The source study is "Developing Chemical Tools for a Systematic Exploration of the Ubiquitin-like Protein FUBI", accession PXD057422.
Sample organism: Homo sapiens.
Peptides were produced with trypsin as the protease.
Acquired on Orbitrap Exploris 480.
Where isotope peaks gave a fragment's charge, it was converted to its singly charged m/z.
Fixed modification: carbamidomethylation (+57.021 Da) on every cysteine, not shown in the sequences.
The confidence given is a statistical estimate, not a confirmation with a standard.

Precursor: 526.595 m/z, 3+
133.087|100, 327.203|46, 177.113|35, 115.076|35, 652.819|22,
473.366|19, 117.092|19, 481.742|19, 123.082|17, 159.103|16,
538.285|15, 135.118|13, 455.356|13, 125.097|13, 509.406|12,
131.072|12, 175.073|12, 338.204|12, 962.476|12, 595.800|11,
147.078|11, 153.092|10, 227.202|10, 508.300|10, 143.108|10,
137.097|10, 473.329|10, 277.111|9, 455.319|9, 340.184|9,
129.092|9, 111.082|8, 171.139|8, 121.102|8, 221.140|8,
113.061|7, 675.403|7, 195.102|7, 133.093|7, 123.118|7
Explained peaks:
* 147.08 = a2
* 175.07 = b2
* 338.20 = y5++
* 481.74 = y8++
* 538.29 = y9++
* 595.80 = y10++
* 652.82 = y11++
* 675.40 = y5
* 962.48 = y8
Call: SSVNDIGDDWK(me)ATR
Certainty: very low
Precursor neutral mass: 1576.763 Da